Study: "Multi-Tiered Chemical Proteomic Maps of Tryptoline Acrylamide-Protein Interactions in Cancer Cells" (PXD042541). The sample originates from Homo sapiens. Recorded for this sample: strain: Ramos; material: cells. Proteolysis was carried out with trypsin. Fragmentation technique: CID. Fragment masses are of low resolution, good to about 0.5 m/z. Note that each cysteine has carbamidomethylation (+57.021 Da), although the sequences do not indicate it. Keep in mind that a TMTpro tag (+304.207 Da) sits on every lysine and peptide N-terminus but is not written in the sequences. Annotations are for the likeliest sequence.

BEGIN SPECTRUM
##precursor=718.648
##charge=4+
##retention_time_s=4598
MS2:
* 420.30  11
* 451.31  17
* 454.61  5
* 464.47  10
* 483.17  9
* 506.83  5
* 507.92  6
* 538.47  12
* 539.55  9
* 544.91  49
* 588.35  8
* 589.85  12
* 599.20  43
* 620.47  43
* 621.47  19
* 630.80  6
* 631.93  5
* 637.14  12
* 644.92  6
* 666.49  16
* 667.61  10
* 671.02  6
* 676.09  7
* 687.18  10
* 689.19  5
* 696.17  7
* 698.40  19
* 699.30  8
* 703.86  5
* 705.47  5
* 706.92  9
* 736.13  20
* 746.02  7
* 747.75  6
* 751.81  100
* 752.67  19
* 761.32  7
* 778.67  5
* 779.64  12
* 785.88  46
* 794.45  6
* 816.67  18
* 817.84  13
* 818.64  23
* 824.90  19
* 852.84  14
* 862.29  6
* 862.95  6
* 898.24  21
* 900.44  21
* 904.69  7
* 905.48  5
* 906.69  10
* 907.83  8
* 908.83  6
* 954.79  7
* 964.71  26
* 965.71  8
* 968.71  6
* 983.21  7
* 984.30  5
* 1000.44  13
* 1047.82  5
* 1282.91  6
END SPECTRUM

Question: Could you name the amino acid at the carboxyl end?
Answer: R, arginine.

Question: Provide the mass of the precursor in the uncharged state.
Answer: 2870.563 Da, the result of (m/z minus 1.00728) times 4.

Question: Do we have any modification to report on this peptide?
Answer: The answer is no.

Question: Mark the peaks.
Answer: 751.81 is y19 3+, 544.91 is b12 3+, 599.20 is b13 3+, 620.47 is b3, 964.71 is y8, 898.24 is b13 2+, 621.47 is b3 13C, 816.67 is b12 2+, 666.49 is y5, 1000.44 is y17 2+, 779.64 is y6, 538.47 is y4, 420.30 is b1, 483.17 is y8 2+, 965.71 is y8 13C, 696.17 is b10 2+, 954.79 is b14 2+, 983.21 is b15 2+

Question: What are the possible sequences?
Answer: DAEPRPPHGELQYLGQIQHILR (0.99)

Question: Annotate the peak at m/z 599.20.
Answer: m/z 599.20 is identified as b13 3+, representing the first 13 residues (DAEPRPPHGELQY), charge 3+.

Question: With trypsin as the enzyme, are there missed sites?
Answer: None present.

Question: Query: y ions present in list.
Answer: y4, y5, y6, y8, y17 and y19.

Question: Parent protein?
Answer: Thymidylate synthase (TYMS, P04818), residues 21 to 42.